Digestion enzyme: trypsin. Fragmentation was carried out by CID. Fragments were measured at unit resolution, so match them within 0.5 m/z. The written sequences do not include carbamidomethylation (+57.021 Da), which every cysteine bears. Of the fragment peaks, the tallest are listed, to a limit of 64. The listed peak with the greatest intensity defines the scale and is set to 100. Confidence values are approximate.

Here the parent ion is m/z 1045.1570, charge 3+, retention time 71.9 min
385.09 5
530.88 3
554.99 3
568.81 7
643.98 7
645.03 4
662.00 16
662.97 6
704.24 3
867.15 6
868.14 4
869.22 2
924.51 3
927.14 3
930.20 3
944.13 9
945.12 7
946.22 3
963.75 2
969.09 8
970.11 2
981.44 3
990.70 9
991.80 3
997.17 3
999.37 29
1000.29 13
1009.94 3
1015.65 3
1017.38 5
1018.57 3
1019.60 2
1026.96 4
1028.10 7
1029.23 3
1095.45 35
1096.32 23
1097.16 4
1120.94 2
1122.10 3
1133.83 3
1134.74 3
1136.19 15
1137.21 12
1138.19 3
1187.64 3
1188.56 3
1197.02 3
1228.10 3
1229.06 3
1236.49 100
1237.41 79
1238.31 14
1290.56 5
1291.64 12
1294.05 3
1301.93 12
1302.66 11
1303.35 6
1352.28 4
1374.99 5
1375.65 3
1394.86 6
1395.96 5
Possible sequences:
1. SGAEWMPGQPRPPYLDGSAPGDYGFDPLR | 90%
Molecular formula: C141H201N37O43S
Calculated monoisotopic mass: 3132.4400 Da
Precursor mass error: +2.9 ppm
Cleavages seen: 10 of 28
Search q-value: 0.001
Observed mass: 3132.449 Da
Cleavage: one end was not made by the enzyme
Annotation: y3 at 385.09, y6 at 704.24, y7 at 867.15, y10 at 1136.19, y18++ at 969.09, y20++ at 1095.45, y23++ at 1236.49, y24++ at 1301.93, y25++ at 1394.86, b5 at 530.88, b6 at 662.00, b9 at 944.13, b18++ at 963.75, b19++ at 999.37, b22++ at 1133.83, b26++ at 1374.99, b9-NH3 at 927.14, b19-NH3++ or b19-H2O++ at 990.70, b6 isotope at 662.97, y7 isotope at 868.14, y10 isotope at 1137.21